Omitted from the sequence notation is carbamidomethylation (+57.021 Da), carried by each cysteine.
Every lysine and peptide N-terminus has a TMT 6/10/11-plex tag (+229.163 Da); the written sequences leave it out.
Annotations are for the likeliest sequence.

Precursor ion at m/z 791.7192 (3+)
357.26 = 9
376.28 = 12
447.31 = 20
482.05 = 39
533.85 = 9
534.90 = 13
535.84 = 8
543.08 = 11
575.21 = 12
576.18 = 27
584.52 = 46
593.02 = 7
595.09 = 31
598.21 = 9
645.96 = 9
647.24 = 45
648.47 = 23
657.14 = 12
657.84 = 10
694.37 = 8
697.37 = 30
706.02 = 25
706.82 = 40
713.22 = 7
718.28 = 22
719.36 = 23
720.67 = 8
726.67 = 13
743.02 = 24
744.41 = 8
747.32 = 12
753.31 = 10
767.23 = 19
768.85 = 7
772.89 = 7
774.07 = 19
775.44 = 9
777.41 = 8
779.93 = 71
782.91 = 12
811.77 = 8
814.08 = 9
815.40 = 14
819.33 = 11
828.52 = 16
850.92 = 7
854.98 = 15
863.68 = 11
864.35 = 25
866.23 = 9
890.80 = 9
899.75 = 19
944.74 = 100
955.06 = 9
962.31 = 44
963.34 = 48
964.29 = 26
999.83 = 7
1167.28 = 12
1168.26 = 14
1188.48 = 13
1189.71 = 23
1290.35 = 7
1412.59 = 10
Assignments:
y1 +K 376.28
y2 +A 447.31
y3 +E 576.18
y4 +A 647.24
y5 +A 718.28
y7 +PF 962.31
y9 +PE 1188.48
y9^2+ 595.09
b12^2+ 828.52
b13^2+ +A 864.35
b14^2+ +A 899.75
b16^2+ +EA 999.83
y12-H3PO4^2+ 744.41
y13-H3PO4^2+ 772.89
b3-H2O 598.21
b4-H2O 713.22
b10-H3PO4^2+ 657.14
b10-H2O^2+ 697.37
b12-H2O^2+ 819.33
b13-H2O^2+ 854.98
b11-H3PO4^2+ or b10^2+ 706.02
b14-NH3^2+ or b14-H2O^2+ 890.80
Proposed sequence: RETDGSET(+79.97)PEPFAAEAK
Confidence: 45%
Competing matches: RETDGS(+79.97)ETPEPFAAEAK [25%]; RET(+79.97)DGSETPEPFAAEAK [25%]

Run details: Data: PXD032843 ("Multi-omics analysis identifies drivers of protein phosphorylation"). The biological material was derived from Mus musculus. Recorded for this sample: strain: Collaborative Cross strains (mixed in multiplex); material: liver; treatment: fasted 6 hours; extract: Fe-NTA phosphopeptide enrichment; multiplexed samples: male and female mice of 58 Collaborative Cross strains plus pooled reference. The protein sample was treated with trypsin for digestion. Dissociation method: CID. MS2 resolution: low (0.5 m/z tolerance).